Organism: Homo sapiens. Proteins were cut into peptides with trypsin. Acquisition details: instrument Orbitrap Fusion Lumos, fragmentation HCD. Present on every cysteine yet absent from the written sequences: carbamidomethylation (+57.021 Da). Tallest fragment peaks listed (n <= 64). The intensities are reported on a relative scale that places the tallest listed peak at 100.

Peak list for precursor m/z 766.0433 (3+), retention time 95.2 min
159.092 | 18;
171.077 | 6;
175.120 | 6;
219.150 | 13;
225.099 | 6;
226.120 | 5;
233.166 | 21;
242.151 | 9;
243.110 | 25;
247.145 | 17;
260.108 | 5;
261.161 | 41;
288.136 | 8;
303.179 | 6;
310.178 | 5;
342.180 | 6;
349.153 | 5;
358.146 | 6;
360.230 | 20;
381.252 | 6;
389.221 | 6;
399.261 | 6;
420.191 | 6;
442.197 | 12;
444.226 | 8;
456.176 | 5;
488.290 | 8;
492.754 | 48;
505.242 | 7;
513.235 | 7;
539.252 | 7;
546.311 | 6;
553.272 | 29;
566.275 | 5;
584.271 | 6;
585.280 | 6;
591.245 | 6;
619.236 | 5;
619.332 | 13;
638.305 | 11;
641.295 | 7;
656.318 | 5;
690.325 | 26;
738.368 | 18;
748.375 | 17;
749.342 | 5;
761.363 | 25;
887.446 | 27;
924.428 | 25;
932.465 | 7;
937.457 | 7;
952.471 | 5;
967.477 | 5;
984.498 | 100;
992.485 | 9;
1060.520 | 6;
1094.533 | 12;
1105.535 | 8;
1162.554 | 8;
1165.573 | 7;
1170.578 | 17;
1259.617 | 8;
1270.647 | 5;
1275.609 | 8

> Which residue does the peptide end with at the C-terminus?
Serine [S].

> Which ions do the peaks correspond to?
243.110 [y2+ +HS], 342.180 [y3+ +V], 505.242 [y4+ +Y], 690.325 [y6+ +GQ], 761.363 [y7+ +A], 924.428 [y8+ +Y], 1094.533 [y10+ +GL], 1165.573 [y11+ +A], 247.145 [b2+ +VF], 360.230 [b3+ +L], 488.290 [b4+ +Q], 619.332 [b5+ +M], 932.465 [b8+ +PSE], 1060.520 [b9+ +Q], 1259.617 [b12+ +AAG], 225.099 [y2-H2O+], 539.252 [y10-NH3++], 219.150 [a2+], 242.151 [int(AGL)], 349.153 [int(GQY)], 389.221 [int(FLQ)], 420.191 [int(YAGQ)], 442.197 [int(PSEQ)], 513.235 [int(PSEQA)], 584.271 [int(PSEQAA)]

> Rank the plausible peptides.
  VFLQMPSEQAAGLYAGQYVHS, very strong

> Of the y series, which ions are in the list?
y2, y3, y4, y6, y7, y8, y10 and y11.